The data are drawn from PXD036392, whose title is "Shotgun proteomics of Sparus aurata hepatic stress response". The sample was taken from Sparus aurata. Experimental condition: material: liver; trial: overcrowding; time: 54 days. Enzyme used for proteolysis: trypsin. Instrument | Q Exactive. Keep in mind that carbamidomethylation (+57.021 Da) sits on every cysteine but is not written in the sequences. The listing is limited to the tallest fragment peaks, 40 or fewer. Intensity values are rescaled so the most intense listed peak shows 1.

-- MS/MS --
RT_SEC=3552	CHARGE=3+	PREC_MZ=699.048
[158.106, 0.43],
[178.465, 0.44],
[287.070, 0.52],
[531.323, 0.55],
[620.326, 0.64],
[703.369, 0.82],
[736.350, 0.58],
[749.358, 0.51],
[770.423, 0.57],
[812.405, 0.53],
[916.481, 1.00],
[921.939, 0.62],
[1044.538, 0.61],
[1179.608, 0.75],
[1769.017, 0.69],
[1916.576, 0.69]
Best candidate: YVIHTVGPIAQGGVGDVERK
Probability: 0.90
Calculated monoisotopic mass: 2094.1222 Da; Intensity explained: 36%; Backbone bonds with an ion: 5 of 19; Protein match: Mono-ADP ribosylhydrolase 1 (MACROD1, A0A671X5Q7); Residues: 257-276
Assignments: 531.32 is y4; 703.37 is y6; 916.48 is y9; 1044.54 is y10; 770.42 is b7